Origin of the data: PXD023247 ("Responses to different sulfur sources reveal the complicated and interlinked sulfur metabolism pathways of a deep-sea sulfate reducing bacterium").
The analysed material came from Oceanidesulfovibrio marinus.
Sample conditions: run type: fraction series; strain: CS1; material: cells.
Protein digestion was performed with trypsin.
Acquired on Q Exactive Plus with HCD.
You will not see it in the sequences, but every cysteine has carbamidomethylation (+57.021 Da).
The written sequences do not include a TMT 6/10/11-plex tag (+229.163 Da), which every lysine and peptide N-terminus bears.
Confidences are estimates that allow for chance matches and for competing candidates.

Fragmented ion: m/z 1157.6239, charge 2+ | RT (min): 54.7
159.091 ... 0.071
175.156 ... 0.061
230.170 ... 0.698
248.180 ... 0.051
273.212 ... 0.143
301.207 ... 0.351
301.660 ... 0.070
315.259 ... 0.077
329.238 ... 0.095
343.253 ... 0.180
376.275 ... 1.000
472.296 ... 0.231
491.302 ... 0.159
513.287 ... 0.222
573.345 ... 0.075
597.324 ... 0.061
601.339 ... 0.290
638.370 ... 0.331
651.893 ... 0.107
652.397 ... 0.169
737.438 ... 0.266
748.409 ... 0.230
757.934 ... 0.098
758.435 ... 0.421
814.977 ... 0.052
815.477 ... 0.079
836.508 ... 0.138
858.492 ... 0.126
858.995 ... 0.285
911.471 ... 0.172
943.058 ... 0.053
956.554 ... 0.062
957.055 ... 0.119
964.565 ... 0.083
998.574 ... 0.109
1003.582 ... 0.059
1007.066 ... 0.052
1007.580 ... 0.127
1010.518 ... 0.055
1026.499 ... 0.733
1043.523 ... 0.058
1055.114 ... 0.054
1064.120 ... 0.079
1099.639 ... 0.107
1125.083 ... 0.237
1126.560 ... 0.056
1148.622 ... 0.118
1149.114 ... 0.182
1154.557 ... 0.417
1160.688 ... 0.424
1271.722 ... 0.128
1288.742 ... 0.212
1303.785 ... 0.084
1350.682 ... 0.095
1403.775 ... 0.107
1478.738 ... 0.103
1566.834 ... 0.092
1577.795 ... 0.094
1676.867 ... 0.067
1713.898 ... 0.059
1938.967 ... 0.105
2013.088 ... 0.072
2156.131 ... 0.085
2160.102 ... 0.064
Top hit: LEEFYDQPVQVVFDK 99%
Modified residues: only the fixed ones; Molecular formula: C103[13C]8H166N20[15N]2O31; Precursor error: +1.5 ppm; Explained intensity: 64%; Species: Oceanidesulfovibrio marinus; Order not shown by the fragments: P8-V9
Peak identities:
376.275  y1
1026.499  b6
230.170  intact tag
1160.688  y8
1154.557  b7
638.370  y3
601.339  b3
737.438  y4
472.296  b2
748.409  b4
1288.742  y9
1149.114  precursor-17^2
343.253  b1
911.471  b5
491.302  y2
836.508  y5
1271.722  y9-17
1148.622  precursor-18^2
1403.775  y10
1938.967  b14
1478.738  b10
1350.682  b9
1577.795  b11
1566.834  y11
964.565  y6
315.259  a1
573.345  a3
1676.867  b12
1713.898  y12
1126.560  a7